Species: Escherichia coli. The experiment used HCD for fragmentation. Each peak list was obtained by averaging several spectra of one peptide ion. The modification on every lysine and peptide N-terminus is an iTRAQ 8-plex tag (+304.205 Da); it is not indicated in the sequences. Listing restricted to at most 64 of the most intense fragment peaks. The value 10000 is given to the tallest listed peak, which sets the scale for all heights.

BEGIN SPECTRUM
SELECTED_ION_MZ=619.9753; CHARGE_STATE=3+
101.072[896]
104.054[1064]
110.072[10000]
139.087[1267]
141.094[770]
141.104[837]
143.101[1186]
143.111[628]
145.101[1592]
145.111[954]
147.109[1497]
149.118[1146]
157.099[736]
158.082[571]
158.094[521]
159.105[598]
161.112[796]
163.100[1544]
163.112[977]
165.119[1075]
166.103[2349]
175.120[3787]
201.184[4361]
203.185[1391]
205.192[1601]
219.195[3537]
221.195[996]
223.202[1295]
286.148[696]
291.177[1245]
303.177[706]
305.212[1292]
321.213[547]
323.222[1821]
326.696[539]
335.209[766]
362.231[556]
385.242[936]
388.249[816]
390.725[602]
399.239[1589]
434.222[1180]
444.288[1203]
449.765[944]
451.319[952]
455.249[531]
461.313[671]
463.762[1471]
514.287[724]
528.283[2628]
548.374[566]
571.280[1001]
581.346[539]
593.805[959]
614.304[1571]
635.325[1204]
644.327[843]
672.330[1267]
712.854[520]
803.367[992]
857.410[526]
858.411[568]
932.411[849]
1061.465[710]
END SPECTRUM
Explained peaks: 175.120 is y1 +R | 303.177 is y2 +Q | 434.222 is y3 +M | 571.280 is y4 +H | 286.148 is y4^2+ | 672.330 is y5 +T | 803.367 is y6 +M | 932.411 is y7 +E | 1061.465 is y8 +E | 461.313 is b1 +R | 335.209 is b3^2+ +HA | 399.239 is b4^2+ +Q | 463.762 is b5^2+ +E | 528.283 is b6^2+ +E | 593.805 is b7^2+ +M | 644.327 is b8^2+ +T | 712.854 is b9^2+ +H | 158.094 is y1-NH3 | 581.346 is b2-NH3 | 291.177 is b2-NH3^2+ | 326.696 is b3-NH3^2+ | 390.725 is b4-NH3^2+ | 455.249 is b5-NH3^2+ | 635.325 is b8-H2O^2+ | 614.304 is parent-NH3^3+ | 101.072 is immonium Q | 104.054 is immonium M | 110.072 is immonium H | 305.212 is whole tag
Call: RHAQEEMTHMQR
Certainty: high
Other contenders: n/a
Mods: only the fixed ones
Elemental formula: C68[13C]7H124N27[15N]O23S2
Bonds covered: 10 of 11
Protein match: Bacterial non-heme ferritin (ftnA, P0A998)
Position in protein: 45-56
Residues whose order the peaks leave open: H2-A3